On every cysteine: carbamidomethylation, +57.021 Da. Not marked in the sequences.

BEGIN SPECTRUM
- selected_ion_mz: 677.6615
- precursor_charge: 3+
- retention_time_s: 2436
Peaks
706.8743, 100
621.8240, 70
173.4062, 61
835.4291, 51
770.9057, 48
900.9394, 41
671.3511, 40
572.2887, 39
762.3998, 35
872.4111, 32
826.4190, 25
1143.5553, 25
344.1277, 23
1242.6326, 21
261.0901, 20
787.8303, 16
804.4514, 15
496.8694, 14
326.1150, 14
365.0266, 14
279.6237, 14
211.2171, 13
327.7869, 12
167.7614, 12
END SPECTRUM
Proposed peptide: ETMEQAVVSAISHDASEVK [probable, 90%]
PTMs: none
Precursor error: +0.0 ppm
Explained intensity: 76%
Cleavages seen: 8 of 18
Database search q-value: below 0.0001
Source protein: Aspartokinase (ask, A0A0D8FUD5)
Location: 233-251
Specificity: one end was not made by the enzyme
Fragment ions: 261.0901 [int ME] | 344.1277 [b3-18] | 572.2887 [y11^2] | 621.8240 [y12^2] | 671.3511 [y13^2] | 706.8743 [y14^2] | 762.3998 [y15-17^2] | 770.9057 [y15^2] | 826.4190 [y16-18^2] | 835.4291 [y16^2] | 872.4111 [y8] | 900.9394 [y17^2] | 1143.5553 [y11] | 1242.6326 [y12]

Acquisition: The sample under study is from Ferrimicrobium acidiphilum DSM 19497. Experimental condition: strain: DSM 19497; material: cells. The protease here was trypsin. Instrument = Orbitrap Fusion; fragmentation = HCD.